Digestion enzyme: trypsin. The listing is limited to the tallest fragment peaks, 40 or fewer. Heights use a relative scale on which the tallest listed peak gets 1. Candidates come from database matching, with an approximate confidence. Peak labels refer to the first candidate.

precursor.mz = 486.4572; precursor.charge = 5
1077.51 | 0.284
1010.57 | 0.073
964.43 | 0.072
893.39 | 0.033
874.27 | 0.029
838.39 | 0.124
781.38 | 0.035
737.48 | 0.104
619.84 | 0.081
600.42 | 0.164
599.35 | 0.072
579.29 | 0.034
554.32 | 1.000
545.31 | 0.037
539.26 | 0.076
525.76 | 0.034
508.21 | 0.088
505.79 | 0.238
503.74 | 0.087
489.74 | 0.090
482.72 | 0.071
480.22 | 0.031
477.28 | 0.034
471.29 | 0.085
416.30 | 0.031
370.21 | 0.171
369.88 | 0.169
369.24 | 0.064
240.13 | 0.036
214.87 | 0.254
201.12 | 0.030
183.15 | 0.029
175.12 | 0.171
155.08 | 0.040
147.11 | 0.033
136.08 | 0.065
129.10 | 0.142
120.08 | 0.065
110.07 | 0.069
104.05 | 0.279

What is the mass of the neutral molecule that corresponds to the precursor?
Subtract 1.00728 from the m/z and multiply the result by 5: 2427.250 Da.

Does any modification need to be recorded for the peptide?
Yes (deamidation on N2 and carbamidomethylation on C8).

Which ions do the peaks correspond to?
y1 at 175.12, y3 at 416.30, y5 at 600.42, y6 at 737.48, y6++ at 369.24, y8++ at 477.28, y9 at 1010.57, y9++ at 505.79, y10++ at 554.32, y10+++ at 369.88, y11++ at 619.84, b8 at 838.39, b10++ at 503.74, b11 at 1077.51, b11++ at 539.26, y10-H2O++ at 545.31, a2 at 201.12, internal PG at 155.08, internal PAA at 240.13, internal PGSEH at 508.21, M immonium at 104.05, H immonium at 110.07, y10+++ iso1 at 370.21

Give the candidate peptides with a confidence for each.
IN[Deamidated]AVAHAC[Carbamidomethyl]PAALMPGSEHLALKR - probable, 90%

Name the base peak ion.
You are looking at y10++ at m/z 554.32, which corresponds to the last 10 residues (PGSEHLALKR), charge 2+.

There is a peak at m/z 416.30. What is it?
m/z: 416.30 | Ion: y3 | Description: the last 3 residues (LKR), charge 1+

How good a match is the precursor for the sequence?
Using the theoretical m/z of 486.4576, one obtains an error of -0.8 ppm.

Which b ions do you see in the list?
b8, b10 and b11.